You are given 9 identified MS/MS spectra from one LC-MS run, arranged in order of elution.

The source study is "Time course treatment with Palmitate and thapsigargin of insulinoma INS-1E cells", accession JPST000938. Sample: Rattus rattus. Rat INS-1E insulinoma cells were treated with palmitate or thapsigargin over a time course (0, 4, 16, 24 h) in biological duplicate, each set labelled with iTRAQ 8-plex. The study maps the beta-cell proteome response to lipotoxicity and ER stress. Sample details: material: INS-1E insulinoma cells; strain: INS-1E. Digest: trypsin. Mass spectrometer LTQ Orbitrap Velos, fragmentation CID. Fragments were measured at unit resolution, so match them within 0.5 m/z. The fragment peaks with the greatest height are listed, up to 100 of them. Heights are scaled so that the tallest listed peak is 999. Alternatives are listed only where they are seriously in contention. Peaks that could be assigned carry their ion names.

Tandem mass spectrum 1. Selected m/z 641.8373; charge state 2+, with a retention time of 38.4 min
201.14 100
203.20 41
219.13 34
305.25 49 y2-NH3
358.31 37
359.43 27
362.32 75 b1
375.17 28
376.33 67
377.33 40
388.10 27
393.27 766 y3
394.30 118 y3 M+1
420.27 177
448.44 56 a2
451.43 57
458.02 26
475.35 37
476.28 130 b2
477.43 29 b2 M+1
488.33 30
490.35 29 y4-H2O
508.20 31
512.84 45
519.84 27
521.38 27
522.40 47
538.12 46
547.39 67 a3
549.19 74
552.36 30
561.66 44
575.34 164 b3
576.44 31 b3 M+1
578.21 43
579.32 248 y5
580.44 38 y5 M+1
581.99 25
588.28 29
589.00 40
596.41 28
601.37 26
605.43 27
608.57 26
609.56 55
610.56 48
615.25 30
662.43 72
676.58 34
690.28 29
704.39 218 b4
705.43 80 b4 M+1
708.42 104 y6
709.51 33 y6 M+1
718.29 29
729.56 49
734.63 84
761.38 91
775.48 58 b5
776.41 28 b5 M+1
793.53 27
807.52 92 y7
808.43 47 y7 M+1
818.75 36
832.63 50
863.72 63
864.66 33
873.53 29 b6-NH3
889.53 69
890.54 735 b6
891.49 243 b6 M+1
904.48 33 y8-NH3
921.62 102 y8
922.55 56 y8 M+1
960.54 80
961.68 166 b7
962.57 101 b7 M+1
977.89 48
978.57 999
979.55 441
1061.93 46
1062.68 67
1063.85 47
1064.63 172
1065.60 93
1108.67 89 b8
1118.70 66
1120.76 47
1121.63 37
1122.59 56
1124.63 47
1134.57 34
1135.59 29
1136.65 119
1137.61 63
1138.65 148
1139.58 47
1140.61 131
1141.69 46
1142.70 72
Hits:
1. [+304.2054]-GNVEADAFR (confident)
Mods: an iTRAQ 8-plex tag on the N-terminus
Precursor error: -1.5 ppm

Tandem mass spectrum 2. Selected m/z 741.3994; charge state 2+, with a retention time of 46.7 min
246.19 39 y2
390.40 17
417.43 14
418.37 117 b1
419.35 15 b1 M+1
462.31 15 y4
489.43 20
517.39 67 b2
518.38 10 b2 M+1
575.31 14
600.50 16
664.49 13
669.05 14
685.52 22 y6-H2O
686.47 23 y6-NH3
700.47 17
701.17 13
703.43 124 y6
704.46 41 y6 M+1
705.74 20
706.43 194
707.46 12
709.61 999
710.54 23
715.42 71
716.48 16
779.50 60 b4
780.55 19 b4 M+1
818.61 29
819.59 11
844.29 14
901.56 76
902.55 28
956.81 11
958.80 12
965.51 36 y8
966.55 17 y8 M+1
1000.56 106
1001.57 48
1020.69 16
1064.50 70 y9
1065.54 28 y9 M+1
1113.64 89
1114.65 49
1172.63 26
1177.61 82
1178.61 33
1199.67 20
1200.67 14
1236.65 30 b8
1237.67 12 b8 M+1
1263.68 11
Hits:
1. [+304.2054]-LVM[+15.9949]DQISEAR (confident)
Mods: an iTRAQ 8-plex tag on the N-terminus and oxidation on M3
Precursor error: -1.3 ppm

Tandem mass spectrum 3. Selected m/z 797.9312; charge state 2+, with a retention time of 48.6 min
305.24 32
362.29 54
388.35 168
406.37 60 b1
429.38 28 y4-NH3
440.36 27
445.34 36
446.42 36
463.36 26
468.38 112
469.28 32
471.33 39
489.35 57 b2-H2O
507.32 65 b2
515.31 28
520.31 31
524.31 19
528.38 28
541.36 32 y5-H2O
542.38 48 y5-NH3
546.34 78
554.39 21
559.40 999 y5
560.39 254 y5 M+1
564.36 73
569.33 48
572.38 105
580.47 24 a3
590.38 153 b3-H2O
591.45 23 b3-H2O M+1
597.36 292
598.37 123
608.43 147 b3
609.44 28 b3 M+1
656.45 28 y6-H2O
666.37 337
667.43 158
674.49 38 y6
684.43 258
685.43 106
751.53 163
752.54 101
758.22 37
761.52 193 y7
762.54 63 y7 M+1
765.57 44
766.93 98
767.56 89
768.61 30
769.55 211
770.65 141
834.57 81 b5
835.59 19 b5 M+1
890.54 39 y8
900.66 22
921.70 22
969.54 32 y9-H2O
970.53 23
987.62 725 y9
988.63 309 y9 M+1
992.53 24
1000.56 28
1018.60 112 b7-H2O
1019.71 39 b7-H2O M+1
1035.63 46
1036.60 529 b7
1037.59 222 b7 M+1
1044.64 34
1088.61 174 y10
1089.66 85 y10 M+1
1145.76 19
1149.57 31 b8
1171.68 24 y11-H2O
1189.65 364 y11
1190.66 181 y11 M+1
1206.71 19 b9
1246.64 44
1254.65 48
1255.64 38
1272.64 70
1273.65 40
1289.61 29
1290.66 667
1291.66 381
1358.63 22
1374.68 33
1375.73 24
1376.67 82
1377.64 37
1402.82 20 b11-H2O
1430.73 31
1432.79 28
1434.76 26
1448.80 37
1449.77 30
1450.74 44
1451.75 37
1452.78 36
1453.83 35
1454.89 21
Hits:
1. [+304.2054]-TTTPESDLGTLR (confident)
Mods: an iTRAQ 8-plex tag on the N-terminus
Precursor error: -2.4 ppm

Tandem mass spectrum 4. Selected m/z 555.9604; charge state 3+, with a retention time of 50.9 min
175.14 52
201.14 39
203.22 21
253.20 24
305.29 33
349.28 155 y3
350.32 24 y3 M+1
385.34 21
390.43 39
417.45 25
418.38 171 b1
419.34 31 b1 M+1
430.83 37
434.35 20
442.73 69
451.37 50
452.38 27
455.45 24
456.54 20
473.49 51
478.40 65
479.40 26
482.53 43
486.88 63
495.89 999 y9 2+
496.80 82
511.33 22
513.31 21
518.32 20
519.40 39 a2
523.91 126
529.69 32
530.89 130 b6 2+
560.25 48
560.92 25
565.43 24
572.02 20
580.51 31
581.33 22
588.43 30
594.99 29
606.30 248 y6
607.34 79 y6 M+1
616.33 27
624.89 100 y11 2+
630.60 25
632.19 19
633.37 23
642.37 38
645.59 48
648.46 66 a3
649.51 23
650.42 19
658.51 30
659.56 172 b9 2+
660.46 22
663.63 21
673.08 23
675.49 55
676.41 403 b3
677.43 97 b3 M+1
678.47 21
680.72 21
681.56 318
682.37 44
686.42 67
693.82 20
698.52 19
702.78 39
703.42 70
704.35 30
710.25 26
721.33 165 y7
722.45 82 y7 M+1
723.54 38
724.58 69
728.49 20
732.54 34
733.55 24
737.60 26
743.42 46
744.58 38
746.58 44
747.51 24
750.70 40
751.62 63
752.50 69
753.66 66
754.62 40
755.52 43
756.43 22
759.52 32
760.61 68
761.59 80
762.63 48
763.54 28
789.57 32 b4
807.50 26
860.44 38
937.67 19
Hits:
1. [+304.2054]-LEELRDGAESSR (confident)
Mods: an iTRAQ 8-plex tag on the N-terminus
Precursor error: -2.6 ppm

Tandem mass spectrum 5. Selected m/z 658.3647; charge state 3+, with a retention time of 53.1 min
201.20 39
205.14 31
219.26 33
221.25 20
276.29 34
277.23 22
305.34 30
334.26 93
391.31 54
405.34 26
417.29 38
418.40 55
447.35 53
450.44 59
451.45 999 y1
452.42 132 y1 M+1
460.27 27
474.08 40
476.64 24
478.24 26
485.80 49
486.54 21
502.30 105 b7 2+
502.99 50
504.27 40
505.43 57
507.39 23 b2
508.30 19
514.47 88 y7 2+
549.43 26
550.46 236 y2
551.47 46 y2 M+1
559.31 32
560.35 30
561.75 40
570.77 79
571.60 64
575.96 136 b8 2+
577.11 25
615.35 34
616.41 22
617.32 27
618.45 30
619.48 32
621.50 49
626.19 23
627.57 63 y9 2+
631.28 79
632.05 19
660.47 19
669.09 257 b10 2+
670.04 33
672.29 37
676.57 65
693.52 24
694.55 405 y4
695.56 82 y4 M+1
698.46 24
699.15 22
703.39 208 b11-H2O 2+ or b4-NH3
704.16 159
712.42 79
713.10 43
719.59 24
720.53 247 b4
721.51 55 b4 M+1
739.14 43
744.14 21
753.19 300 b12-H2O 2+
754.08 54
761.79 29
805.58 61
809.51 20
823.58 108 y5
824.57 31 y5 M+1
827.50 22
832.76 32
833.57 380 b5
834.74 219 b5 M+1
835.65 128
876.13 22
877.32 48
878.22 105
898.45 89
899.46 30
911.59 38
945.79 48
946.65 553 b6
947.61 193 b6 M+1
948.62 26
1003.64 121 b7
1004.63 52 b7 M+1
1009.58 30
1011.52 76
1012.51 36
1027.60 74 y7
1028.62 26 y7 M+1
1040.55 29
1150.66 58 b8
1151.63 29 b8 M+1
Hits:
1. [+304.2054]-SDNVLLGM[+15.9949]EGSVK[+304.2054] (confident)
Mods: an iTRAQ 8-plex tag on the N-terminus, oxidation on M8 and an iTRAQ 8-plex tag on K13
Precursor error: -1.9 ppm

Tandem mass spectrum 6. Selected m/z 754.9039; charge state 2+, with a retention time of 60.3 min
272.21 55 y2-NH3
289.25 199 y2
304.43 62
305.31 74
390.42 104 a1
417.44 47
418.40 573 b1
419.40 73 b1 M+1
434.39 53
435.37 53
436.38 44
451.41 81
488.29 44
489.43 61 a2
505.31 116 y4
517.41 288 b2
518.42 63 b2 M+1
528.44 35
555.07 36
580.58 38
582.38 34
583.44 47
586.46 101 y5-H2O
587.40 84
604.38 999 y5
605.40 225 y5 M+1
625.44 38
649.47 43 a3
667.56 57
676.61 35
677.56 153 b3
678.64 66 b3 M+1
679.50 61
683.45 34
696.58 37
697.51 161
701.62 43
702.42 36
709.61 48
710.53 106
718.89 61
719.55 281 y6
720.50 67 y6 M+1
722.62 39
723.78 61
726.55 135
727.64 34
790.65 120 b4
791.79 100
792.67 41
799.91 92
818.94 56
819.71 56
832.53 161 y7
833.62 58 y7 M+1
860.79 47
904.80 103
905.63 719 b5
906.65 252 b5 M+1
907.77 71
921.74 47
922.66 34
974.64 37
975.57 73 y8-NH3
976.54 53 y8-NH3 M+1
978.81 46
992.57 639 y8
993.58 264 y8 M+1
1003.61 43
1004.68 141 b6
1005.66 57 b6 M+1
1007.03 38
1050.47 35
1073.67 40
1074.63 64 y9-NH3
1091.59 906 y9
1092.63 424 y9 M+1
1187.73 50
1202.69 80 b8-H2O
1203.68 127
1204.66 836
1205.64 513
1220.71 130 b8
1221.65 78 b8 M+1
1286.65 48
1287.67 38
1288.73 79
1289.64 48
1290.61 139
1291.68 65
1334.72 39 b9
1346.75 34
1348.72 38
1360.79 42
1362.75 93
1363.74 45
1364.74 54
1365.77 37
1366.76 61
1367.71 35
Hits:
1. [+304.2054]-LVC[+57.0215]LDVSENR (confident)
Mods: an iTRAQ 8-plex tag on the N-terminus and carbamidomethylation on C3
Precursor error: -2.6 ppm

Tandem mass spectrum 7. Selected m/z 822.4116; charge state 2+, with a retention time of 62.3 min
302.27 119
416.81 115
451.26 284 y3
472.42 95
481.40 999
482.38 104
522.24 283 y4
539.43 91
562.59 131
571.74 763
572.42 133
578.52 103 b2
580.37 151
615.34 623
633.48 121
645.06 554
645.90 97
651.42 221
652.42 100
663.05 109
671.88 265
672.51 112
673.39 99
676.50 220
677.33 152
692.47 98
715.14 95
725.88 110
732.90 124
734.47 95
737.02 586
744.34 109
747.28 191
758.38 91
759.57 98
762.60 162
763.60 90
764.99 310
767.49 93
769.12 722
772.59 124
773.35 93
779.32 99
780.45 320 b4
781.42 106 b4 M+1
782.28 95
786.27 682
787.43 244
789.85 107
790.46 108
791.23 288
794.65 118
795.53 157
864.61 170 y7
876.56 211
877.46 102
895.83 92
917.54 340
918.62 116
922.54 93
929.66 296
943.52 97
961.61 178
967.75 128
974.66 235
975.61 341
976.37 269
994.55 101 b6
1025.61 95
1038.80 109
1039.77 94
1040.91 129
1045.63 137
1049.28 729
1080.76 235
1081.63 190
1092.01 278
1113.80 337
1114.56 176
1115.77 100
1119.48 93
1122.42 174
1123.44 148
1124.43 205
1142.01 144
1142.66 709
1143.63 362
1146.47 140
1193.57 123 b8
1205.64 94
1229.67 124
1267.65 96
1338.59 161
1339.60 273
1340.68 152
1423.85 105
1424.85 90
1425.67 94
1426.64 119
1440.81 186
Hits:
1. [+304.2054]-C[+57.0215]LAMDVQAFER (fairly confident)
Mods: an iTRAQ 8-plex tag on the N-terminus and carbamidomethylation on C1
Precursor error: -1.7 ppm

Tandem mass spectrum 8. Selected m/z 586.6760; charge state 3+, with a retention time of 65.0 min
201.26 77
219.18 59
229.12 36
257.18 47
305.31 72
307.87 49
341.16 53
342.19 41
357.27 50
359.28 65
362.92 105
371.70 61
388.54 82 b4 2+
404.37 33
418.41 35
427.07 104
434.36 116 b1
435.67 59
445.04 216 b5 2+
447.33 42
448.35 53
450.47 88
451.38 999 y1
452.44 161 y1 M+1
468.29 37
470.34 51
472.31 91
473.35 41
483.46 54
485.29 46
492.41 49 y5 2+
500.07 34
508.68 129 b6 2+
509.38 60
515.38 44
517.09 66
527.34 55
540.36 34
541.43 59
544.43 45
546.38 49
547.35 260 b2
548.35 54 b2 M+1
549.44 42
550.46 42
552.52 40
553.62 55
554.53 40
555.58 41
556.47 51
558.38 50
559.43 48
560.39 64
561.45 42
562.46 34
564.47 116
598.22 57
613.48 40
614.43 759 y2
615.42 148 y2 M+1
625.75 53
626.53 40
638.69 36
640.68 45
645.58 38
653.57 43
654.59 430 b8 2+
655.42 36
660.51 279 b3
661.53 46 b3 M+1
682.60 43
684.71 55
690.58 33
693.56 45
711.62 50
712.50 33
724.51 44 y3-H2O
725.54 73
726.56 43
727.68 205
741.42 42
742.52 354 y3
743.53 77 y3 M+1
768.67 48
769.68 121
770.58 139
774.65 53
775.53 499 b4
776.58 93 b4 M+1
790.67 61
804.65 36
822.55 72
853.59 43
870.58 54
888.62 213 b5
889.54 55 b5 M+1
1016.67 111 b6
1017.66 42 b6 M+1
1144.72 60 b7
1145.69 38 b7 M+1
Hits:
1. [+304.2054]-EIIDLQQYK[+304.2054] (confident)
Mods: an iTRAQ 8-plex tag on the N-terminus and an iTRAQ 8-plex tag on K9
Precursor error: -7.0 ppm

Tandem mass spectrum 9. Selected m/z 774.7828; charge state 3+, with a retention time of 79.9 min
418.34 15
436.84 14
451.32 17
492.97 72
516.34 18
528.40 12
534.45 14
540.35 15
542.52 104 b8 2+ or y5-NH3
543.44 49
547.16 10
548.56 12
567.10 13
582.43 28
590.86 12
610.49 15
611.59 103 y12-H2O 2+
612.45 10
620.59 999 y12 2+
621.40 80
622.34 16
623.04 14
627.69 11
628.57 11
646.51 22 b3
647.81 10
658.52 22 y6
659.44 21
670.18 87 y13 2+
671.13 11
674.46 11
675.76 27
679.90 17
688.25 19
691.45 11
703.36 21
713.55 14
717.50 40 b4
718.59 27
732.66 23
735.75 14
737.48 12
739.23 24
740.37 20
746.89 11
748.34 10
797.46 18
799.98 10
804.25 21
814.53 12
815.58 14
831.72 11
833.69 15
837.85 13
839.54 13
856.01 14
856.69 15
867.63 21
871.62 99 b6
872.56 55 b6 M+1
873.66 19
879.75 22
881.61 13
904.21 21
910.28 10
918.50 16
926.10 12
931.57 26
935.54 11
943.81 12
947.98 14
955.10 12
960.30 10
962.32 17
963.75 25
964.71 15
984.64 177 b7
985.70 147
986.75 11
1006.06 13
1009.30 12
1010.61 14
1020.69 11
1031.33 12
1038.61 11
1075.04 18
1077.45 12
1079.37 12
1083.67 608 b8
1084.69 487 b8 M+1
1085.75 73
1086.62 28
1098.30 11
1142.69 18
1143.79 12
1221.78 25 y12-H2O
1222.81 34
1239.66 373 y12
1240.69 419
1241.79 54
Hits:
1. [+304.2054]-LLDAPGIVPGPNSEVGTILR (confident)
Mods: an iTRAQ 8-plex tag on the N-terminus
Precursor error: +0.2 ppm